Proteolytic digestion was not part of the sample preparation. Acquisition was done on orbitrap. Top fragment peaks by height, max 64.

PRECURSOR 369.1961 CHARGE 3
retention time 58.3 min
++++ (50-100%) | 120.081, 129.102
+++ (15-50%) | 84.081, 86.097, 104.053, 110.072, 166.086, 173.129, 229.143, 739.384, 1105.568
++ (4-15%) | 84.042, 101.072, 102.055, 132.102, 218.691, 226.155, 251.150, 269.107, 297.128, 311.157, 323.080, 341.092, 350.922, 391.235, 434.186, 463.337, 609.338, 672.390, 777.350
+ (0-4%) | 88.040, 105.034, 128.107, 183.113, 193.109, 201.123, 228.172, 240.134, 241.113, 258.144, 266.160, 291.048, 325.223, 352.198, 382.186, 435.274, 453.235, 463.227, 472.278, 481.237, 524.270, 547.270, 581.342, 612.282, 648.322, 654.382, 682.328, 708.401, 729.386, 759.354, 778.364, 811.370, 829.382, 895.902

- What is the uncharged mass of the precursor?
  The neutral mass is 1104.566 Da, from (m/z − 1.00728) × 3.

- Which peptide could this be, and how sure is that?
  1. TVKETIHMF - very strong, 99%

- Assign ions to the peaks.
  120.081 imm F, 110.072 imm H, 86.097 imm L/I, 104.053 imm M, 173.129 a(2)+, 1105.568 precursor+, 166.086 y(1)+, 84.081 imm K-NH3, 434.186 y(3)+, 102.055 imm E, 777.350 y(6)+, 269.107 internal HM, 297.128 y(2)+, 672.390 b(6)+, 251.150 internal IH, 183.113 b(2)-H2O+, 201.123 b(2)+, 352.198 internal TIH, 228.172 internal VK, 258.144 internal KE, 759.354 y(6)-H2O+, 654.382 b(6)-H2O+, 472.278 internal KETI, 453.235 y(7)++, 241.113 internal HM-CO, 240.134 internal KE-H2O, 547.270 y(4)+, 648.322 y(5)+

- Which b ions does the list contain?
  b2 and b6.

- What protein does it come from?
  WD and tetratricopeptide repeats protein 1 (WDTC1, Q8N5D0), residues 122 to 130.

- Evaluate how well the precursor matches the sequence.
  m/z (calc) = 369.1952; error = +2.4 ppm.

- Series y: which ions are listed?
  y1, y2, y3, y4, y5, y6 and y7.